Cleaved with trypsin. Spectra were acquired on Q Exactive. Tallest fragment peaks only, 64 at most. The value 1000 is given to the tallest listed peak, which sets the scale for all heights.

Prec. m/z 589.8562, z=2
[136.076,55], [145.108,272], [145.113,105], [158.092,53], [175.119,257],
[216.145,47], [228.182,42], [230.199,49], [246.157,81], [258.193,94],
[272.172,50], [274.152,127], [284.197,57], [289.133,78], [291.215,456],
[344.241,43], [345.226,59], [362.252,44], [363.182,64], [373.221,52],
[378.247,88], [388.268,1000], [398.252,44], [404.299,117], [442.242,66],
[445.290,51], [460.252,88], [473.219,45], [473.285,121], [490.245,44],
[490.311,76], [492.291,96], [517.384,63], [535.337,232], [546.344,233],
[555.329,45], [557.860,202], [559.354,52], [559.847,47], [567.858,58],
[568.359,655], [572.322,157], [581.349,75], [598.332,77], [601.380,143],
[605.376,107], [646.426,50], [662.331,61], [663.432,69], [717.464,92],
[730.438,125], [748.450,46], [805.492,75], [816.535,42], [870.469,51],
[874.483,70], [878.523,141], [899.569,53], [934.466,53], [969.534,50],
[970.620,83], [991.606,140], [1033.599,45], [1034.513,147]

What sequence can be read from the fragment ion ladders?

The neutral mass of the precursor (m/z 589.8562, 2+) is 1177.698 Da.

Reading the y ions from the C-terminus, with water plus a proton (19.018) as the start:
y1 291.215: +272.197 = K(+144.10)
y2 404.299: +113.084 = L/I
y3 517.384: +113.085 = L/I
y4 646.426: +129.042 = E
y5 717.464: +71.038 = A
y6 816.535: +99.071 = V
From the last y ion up to MH+: 362.17 = a gap that may be A + M(+15.99), or M + S, after taking off the terminal +144.10 (this step gives no order)

Take a proton (1.007) as the start and read the b series from the N-terminus:
b1 216.145: +215.138 = A with the terminal +144.10
b2 363.182: +147.037 = M(+15.99)
b(n) 662.331: +299.149 = a gap that may be L/I + W (this step gives no order)
From the last b ion to the whole peptide (MH+ - H2O): 498.36 = a gap (residues unknown)

Record: peptide [iTRAQ4plex]-AM[Oxidation]VAEIIK[iTRAQ4plex], matched; mass 1177.698 Da, calculated. Caveat: nothing in these steps tells L from I.

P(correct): 0.98
Annotation:
291.215,y1 +K[iTRAQ4plex]
404.299,y2 +I
517.384,y3 +I
646.426,y4 +E
717.464,y5 +A
816.535,y6 +V
216.145,b1 +[iTRAQ4plex]-A
363.182,b2 +M[Oxidation]
662.331,b5 +VAE
899.569,y7-CH4SO
473.285,y7-H2O^2
398.252,b3-CH4SO
598.332,b5-CH4SO
557.860,p-CH4SO^2
581.349,p-NH3^2
145.108,tag ion